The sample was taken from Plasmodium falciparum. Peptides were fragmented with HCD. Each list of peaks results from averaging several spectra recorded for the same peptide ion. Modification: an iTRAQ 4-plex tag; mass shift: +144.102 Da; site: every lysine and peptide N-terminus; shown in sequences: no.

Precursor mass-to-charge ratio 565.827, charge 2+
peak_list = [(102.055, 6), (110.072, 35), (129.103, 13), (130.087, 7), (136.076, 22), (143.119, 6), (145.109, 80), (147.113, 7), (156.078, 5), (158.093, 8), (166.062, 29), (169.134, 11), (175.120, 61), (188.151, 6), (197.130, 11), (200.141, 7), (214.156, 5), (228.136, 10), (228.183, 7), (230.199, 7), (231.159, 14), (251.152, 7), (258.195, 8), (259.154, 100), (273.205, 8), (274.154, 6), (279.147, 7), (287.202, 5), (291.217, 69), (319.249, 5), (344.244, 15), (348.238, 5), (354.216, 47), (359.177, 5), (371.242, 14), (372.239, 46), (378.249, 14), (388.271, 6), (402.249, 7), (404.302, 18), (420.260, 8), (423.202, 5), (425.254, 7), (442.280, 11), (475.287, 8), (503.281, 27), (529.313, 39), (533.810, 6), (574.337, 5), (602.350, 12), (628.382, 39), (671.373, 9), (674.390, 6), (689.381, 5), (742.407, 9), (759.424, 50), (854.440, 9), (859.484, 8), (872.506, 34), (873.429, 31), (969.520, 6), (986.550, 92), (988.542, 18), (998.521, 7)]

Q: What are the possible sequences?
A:
1) NIMVSAPVR (confidence 99%)

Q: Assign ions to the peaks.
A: 175.120 = y1, 371.242 = y3, 442.280 = y4, 529.313 = y5, 628.382 = y6, 759.424 = y7, 872.506 = y8, 259.154 = b1, 372.239 = b2, 503.281 = b3, 602.350 = b4, 689.381 = b5, 158.093 = y1-NH3, 425.254 = y4-NH3, 671.373 = b5-H2O, 742.407 = b6-H2O, 231.159 = a1, 344.244 = a2, 475.287 = a3, 169.134 = internal PV-CO, 197.130 = internal PV, 145.109 = intact tag

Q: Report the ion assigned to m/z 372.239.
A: That peak, m/z 372.239, is b2: the first 2 residues (NI), charge 1+.